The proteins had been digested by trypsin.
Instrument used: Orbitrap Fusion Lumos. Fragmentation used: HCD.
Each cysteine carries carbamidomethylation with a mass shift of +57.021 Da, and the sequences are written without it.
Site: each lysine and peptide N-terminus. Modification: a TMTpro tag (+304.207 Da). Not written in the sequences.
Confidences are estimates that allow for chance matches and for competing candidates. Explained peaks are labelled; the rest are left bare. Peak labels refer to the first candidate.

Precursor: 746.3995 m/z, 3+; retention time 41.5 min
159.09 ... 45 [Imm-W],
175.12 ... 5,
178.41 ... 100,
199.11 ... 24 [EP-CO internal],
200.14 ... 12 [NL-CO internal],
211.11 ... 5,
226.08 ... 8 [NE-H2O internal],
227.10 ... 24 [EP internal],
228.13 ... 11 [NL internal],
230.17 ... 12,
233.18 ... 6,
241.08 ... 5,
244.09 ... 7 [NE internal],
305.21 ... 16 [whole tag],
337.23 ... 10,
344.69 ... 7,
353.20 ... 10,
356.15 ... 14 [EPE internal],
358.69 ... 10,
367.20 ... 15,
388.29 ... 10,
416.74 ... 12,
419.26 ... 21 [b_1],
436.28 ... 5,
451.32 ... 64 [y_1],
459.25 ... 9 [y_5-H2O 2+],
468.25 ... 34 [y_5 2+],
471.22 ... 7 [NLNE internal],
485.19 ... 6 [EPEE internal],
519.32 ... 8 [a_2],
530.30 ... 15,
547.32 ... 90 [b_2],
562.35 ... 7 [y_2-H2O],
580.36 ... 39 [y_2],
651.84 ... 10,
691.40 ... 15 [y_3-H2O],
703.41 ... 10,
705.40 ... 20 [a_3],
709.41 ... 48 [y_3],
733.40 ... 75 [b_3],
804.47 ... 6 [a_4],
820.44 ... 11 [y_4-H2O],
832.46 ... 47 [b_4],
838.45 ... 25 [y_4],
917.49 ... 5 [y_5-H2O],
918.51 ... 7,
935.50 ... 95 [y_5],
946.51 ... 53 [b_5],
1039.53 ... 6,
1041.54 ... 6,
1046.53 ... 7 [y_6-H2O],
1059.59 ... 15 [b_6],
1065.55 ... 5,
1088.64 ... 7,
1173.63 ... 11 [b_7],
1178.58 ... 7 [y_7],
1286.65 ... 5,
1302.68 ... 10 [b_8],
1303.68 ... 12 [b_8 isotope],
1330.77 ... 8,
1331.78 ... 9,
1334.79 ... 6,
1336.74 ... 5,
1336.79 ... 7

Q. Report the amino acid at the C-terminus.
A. It is lysine (K).

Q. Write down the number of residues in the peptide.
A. The peptide has 13 residues.

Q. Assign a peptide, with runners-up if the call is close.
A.
1) NQWVNLNEPEEEK | strong, 90%

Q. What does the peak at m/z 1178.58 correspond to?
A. Identity of m/z 1178.58: y_7 - the last 7 residues (NEPEEEK), charge 1+.

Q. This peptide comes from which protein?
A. Protein transport protein Sec16A (SEC16A, O15027), residues 2138 to 2150.